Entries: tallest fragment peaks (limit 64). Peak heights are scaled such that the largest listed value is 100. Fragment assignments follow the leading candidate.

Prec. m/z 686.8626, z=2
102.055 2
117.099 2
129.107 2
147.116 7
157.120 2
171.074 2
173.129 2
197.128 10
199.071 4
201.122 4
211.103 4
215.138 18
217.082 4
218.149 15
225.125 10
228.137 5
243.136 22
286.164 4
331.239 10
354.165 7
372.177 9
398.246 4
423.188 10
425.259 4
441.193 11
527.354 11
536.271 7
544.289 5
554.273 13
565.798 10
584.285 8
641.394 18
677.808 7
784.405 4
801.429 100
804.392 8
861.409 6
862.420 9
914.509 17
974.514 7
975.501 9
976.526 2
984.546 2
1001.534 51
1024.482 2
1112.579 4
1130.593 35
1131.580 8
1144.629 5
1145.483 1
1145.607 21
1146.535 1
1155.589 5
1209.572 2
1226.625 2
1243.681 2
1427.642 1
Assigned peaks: {"y2": 218.149, "y3": 331.239, "y5": 527.354, "y6": 641.394, "y7": 801.429, "y8": 914.509, "y9": 1001.534, "y10": 1130.593, "y10++": 565.798, "y11": 1243.681, "b2": 243.136, "b3": 372.177, "b10": 1155.589, "b11": 1226.625, "y2-NH3": 201.122, "y7-NH3": 784.405, "y10-H2O": 1112.579, "b2-H2O": 225.125, "b3-H2O": 354.165, "b4-H2O": 441.193, "b5-H2O": 554.273, "b9-H2O": 1024.482, "b11-NH3": 1209.572, "a1": 102.055, "a2": 215.138, "internal PV": 197.128, "internal ES-H2O": 199.071, "internal ES": 217.082}
Sequence: ELESIC(cam)NPVIAK (confidence 0.99)
Modifications: carbamidomethylation on C6; Formula: C59H101N15O20S; Share of listed intensity explained: 72%; Bonds covered: 10 of 11; Precursor neutral mass: 1371.711 Da

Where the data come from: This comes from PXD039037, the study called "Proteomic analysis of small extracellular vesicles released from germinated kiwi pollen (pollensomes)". Sample species: Actinidia chinensis. Sample conditions: material: extracellular vesicles from pollen; treatment: germinated pollen; medium: germination medium (10% sucrose, boric acid, calcium nitrate). The proteins had been digested by trypsin. Note that the instrument was TripleTOF 6600.